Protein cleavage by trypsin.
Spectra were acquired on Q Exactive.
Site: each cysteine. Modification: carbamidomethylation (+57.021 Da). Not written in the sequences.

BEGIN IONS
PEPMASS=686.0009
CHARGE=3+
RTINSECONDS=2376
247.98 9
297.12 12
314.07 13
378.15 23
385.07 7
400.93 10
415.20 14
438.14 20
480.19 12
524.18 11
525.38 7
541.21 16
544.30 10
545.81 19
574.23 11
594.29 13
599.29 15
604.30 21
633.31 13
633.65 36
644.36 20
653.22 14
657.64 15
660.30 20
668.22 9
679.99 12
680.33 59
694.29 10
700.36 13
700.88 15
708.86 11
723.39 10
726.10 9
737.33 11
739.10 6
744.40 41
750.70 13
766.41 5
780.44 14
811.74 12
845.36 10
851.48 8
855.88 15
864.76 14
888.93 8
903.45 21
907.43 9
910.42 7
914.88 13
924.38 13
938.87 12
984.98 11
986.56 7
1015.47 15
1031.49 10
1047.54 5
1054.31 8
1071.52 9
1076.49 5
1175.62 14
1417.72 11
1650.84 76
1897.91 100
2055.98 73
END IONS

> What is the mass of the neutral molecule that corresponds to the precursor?
From (m/z − 1.00728) × 3 we get 2054.981 Da.

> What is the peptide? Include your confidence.
SASCYAELSAIHKFEQSK - firm

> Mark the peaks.
mz,ion
1897.91,y16
1650.84,y14
2055.98,precursor
680.33,precursor-NH3+++
744.40,y13++
903.45,y7
644.36,y11++
633.31,y16+++
700.36,y12-NH3++
679.99,precursor-H2O+++
984.98,y17++
708.86,y12++
544.30,y9++
766.41,y6